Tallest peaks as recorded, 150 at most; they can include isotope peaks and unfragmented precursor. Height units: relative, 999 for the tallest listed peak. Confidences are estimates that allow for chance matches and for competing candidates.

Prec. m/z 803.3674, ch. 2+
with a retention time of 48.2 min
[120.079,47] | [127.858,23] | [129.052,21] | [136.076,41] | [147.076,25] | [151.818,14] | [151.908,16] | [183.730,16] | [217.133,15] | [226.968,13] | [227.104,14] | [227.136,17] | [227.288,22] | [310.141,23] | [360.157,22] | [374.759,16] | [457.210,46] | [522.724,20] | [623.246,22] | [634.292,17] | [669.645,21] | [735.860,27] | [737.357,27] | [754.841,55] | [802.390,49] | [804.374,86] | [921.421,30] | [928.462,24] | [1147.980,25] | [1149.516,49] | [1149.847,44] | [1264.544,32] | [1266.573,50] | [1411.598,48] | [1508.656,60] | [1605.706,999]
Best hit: PPFDTQPRPDDSFS - probable, 90%
Molecular formula: C71H100N18O25; Calculated monoisotopic mass: 1604.7107 Da; Explained intensity: 19%; Backbone bonds with an ion: 5 of 13; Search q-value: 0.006; Species: Homo sapiens; Precursor neutral mass: 1604.720 Da; Order not fixed by the main ion series: T5-D11, S12-S14
Fragment ions:
120.08 F immonium
457.21 b4
754.84 y13 2+
1149.52 y10
1264.54 y11
1266.57 b11
1411.60 y12
1508.66 y13

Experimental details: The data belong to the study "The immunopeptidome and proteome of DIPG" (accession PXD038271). In terms of species, the sample is from Homo sapiens. Cell pellets lysed in IGEPAL buffer; serial immunoaffinity capture (BB7.2 then W6/32); acid elution, 5 kDa filter, C18 desalting, iRT spike; nanoLC-MS/MS on Q Exactive Plus, DDA, HCD. The sample: strain: SU-DIPG35; material: cultured cells; health: diffuse intrinsic pontine glioma; medium: tumor stem medium; extract: HLA-A2 peptide pull-down (BB7.2); method: Q Exactive Plus, nanoLC-MS/MS DDA. No digest: the peptides were measured without adding a protease.